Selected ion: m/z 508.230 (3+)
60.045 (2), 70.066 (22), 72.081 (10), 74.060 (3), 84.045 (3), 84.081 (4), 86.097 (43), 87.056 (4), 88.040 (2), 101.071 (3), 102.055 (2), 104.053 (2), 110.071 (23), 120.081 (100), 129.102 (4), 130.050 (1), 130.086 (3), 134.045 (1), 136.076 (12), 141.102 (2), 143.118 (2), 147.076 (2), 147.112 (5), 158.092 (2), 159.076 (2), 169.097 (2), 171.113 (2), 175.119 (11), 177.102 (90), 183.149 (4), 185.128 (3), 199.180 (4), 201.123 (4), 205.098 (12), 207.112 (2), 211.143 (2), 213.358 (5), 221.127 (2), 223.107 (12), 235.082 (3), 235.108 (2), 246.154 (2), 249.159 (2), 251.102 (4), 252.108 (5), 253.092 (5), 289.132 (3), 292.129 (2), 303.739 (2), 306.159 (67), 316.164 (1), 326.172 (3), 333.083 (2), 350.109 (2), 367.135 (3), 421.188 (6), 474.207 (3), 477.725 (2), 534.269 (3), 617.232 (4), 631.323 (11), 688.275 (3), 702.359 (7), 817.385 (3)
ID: GFSYNHDAPLDMR
Confidence: 0.99
Lower-ranked matches: -
PTMs: none
Theoretical neutral mass: 1521.6671 Da
Backbone bonds with an ion: 10 of 12
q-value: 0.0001
Organism: Fructobacillus tropaeoli
Interpreted peaks:
ion	m/z
imm S	60.045
imm P	70.066
imm L/I	86.097
imm N	87.056
imm D	88.040
imm M	104.053
imm H	110.071
imm F	120.081
imm Y	136.076
AP-28 internal	141.102
y1-17	158.092
AP internal	169.097
y1	175.119
a2	177.102
PL-28 internal	183.149
b2	205.098
FS-28 internal	207.112
PL internal	211.143
SY-28 internal	223.107
FS internal	235.108
SY internal	251.102
NH internal	252.108
HD internal	253.092
y2-17	289.132
b3	292.129
y2	306.159
y5^2	316.164
PLD internal	326.172
NHD internal	367.135
y3	421.188
y8^2	477.725
y4	534.269
y5	631.323
y6	702.359
y7	817.385

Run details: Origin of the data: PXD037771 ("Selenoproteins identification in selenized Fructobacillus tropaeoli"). Sample origin: Fructobacillus tropaeoli. The study examines how the lactic acid bacterium Fructobacillus tropaeoli CRL 2034 makes selenoproteins. Cells were grown with 0 or 5 ppm selenium, and their cell-free extracts were separated by size-exclusion chromatography with selenium detection by ICP-MS. The main selenium peak was then digested and analysed by shotgun proteomics. Recorded for this sample: strain: CRL 2034; material: cell-free extract; medium: MRSf; time: 24 h growth; extract: size-exclusion chromatography selenium peak fraction, trypsin digest. Digestion was done with trypsin. For these measurements the instrument was Q Exactive HF and fragmentation was done by HCD.